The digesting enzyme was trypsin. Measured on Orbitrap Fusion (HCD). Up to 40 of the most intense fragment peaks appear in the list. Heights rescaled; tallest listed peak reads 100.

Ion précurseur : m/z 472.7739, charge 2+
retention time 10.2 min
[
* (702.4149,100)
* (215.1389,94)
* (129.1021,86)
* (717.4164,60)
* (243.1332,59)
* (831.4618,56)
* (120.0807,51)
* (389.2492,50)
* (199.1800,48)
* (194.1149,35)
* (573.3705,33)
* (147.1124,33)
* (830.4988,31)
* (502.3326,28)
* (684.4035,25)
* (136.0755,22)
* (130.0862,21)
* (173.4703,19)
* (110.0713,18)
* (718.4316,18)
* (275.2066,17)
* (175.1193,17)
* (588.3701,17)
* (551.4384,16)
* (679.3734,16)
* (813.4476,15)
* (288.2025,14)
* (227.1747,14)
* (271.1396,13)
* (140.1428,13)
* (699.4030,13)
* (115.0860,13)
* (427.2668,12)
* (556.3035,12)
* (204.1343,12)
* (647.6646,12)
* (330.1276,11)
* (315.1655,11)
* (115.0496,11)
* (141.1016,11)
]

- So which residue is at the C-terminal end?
  Lysine, i.e. K.

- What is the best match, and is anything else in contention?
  {"LEEALK[+114.0429]K": "very strong"}

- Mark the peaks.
  y1-H2O (129.1021), y1-NH3 (130.0862), y1 (147.1124), a2 (215.1389), b2 (243.1332), int EEA (330.1276), y2 (389.2492), int ALK[+114.0429] (427.2668), y3 (502.3326), int EALK[+114.0429] (556.3035), y4 (573.3705), y5-H2O (684.4035), y5 (702.4149), y6-H2O (813.4476), y6 (831.4618)

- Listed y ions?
  y1, y2, y3, y4, y5 and y6.

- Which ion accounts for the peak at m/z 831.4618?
  Peak at m/z 831.4618, assigned y6: the last 6 residues (EEALKK), charge 1+.

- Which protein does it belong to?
  Lipolysis-stimulated lipoprotein receptor (Lsr, Q99KG5), residues 533 to 539.